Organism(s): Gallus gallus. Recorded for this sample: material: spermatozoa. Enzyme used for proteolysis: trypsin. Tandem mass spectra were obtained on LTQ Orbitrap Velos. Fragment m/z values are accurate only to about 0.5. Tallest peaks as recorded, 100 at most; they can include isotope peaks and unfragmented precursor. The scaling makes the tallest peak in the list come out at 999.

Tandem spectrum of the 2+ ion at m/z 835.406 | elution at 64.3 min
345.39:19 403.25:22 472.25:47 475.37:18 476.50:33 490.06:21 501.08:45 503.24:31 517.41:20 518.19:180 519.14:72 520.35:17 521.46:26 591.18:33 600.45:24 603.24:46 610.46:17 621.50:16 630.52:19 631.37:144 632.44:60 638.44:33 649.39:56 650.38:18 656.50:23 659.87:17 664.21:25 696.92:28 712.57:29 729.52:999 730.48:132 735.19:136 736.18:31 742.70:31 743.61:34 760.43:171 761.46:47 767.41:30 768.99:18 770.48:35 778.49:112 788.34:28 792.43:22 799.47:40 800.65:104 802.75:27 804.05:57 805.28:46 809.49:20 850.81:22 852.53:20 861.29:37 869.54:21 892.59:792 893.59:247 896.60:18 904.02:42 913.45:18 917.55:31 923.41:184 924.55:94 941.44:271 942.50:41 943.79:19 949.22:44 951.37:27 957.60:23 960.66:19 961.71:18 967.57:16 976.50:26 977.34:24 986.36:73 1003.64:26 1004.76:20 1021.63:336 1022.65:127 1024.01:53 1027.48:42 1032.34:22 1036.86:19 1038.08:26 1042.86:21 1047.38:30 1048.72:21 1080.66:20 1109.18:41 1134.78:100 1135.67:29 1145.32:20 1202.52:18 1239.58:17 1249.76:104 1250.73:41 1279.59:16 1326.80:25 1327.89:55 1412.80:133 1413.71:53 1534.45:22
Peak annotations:
729.52 y7
892.59 y8 +Y
1021.63 y9 +E
1134.78 y10 +L
1249.76 y11 +D
1412.80 y12 +Y
649.39 b5
778.49 b6 +E
941.44 b7 +Y
712.57 y7-NH3
1003.64 y9-H2O
403.25 b3-H2O
518.19 b4-H2O
631.37 b5-H2O
760.43 b6-H2O
923.41 b7-H2O
519.14 b4-H2O isotope
650.38 b5 isotope
730.48 y7 isotope
893.59 y8 isotope
924.55 b7-H2O isotope
942.50 b7 isotope
1004.76 y9-H2O isotope
1022.65 y9 isotope
1135.67 y10 isotope
1250.73 y11 isotope
1413.71 y12 isotope
Top hit: EQYDLEYPLSSAVR (almost certain, 99%)
Modified residues: none; Calculated monoisotopic mass: 1668.7995 Da; From protein: Cilia- and flagella-associated protein 43 (CFAP43, A0A8V0ZJ93); Residues: 617-630; Species: Gallus gallus